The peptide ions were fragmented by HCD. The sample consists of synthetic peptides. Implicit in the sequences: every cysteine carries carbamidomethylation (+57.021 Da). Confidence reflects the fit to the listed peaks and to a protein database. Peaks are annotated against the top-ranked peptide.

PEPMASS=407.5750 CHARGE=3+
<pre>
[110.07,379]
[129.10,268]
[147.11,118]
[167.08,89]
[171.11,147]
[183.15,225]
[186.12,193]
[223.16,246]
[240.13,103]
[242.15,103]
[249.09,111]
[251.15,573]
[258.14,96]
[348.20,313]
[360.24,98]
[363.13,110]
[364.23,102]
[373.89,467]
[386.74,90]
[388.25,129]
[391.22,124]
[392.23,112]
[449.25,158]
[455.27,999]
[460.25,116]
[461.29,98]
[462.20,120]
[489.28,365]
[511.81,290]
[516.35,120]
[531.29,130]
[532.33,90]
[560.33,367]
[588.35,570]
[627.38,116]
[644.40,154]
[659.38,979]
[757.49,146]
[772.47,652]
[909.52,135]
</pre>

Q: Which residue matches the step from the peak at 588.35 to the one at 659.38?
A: Taking the difference yields 71.03, in agreement with alanine (A), residue mass 71.04.

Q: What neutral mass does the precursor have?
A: 1219.703 Da. Working: subtract the proton mass 1.00728 from the m/z, then multiply by 3.

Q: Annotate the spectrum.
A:
m/z 147.11: y1 +K
m/z 360.24: y3 +RG
m/z 489.28: y4 +E
m/z 588.35: y5 +V
m/z 659.38: y6 +A
m/z 772.47: y7 +L
m/z 386.74: y7++
m/z 909.52: y8 +H
m/z 455.27: y8++
m/z 511.81: y9++ +L
m/z 560.33: y10++ +P
m/z 373.89: y10+++
m/z 449.25: b4
m/z 129.10: y1-H2O
m/z 186.12: y2-H2O
m/z 171.11: a2
m/z 223.16: int(LH-CO)
m/z 251.15: int(LH)
m/z 348.20: int(PLH)
m/z 364.23: int(LHL)
m/z 461.29: int(PLHL)
m/z 532.33: int(PLHLA)
m/z 110.07: H immonium

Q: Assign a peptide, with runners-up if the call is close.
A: {"TPLHLAVERGK": "very high, 99%"}